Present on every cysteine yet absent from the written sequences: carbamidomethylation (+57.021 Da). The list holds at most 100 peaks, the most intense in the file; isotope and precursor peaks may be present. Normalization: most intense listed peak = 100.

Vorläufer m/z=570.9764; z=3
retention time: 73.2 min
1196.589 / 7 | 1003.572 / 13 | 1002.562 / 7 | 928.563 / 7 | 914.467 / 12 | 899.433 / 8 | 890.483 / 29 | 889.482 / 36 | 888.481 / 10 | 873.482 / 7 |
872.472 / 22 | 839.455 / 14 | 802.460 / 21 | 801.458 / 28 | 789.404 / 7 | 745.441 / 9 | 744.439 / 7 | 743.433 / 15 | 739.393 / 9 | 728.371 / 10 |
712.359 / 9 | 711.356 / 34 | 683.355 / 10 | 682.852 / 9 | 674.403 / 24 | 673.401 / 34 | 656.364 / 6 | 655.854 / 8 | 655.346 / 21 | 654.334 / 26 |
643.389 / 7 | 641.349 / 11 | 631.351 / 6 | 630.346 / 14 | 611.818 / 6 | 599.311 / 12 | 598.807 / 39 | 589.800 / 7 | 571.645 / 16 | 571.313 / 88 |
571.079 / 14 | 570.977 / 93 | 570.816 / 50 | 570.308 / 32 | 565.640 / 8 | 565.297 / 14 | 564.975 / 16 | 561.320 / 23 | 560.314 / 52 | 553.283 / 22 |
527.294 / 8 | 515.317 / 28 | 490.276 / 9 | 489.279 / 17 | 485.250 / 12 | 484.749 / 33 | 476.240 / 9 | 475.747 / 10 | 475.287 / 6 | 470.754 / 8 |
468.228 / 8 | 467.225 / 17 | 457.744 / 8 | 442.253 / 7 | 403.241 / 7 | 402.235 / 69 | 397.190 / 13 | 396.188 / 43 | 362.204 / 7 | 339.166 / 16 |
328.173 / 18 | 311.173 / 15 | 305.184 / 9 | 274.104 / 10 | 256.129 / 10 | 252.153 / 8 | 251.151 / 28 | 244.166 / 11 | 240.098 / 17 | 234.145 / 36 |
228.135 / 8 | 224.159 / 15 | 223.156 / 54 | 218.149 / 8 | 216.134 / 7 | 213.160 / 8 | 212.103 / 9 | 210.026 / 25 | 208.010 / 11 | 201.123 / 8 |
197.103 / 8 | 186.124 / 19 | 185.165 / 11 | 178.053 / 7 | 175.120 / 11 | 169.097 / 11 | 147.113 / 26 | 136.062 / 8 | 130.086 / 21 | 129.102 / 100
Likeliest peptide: GRNPQTGKEIDIPASK
Match confidence: 0.99
Modified residues: none | Monoisotopic mass: 1709.9060 Da | Precursor error: +0.8 ppm | Intensity explained: 49% | Backbone bonds with an ion: 12 of 15 | Source protein: DNA-binding protein HU (hup, Q99U17) | Measured neutral mass: 1709.907 Da | Stretches of unproven order: G1-N3, P4-Q5
Annotation: 129.102 y(1)-H2O, 130.086 y(1)-NH3, 147.113 y(1), 197.103 b(2)-NH3, 216.134 y(2)-H2O, 234.145 y(2), 256.129 int PAS, 305.184 y(3), 328.173 b(3), 402.235 y(4), 403.241 y(4) 13C, 475.747 b(9)-H2O 2+, 476.240 b(9)-NH3 2+, 484.749 b(9) 2+, 485.250 b(9) 2+ 13C, 515.317 y(5), 553.283 b(5), 564.975 parent-H2O 3+, 565.297 parent-NH3 3+, 570.977 parent 3+, 571.313 parent 3+ 13C, 571.645 parent 3+ 13C2, 589.800 b(11)-H2O 2+, 598.807 b(11) 2+, 599.311 b(11) 2+ 13C, 630.346 y(6), 631.351 y(6) 13C, 654.334 b(6), 655.346 b(12) 2+, 655.854 b(12) 2+ 13C, 683.355 a(7), 711.356 b(7), 712.359 b(7) 13C, 739.393 b(14) 2+, 743.433 y(7), 744.439 y(7) 13C, 839.455 b(8), 872.472 y(8), 873.482 y(8) 13C

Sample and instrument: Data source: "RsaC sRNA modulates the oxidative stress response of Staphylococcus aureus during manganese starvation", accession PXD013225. The sample analysed here came from Staphylococcus aureus. The study examines how the atypical small RNA RsaC of Staphylococcus aureus controls the oxidative stress response, manganese import and nutritional immunity. Label-free proteomics compared cytoplasmic proteins of tested strains grown for 6 h in BHI or in manganese-depleted (chelex-treated) BHI with or without added MnCl2. Cytoplasmic protein extracts from cells grown 6 h, trypsin digestion, label-free spectral count nanoLC-MS/MS (TripleTOF 5600 or Q Exactive), in triplicate. Experimental condition: material: cytoplasmic proteins; method: label-free nanoLC-MS/MS. Protein digestion was performed with trypsin.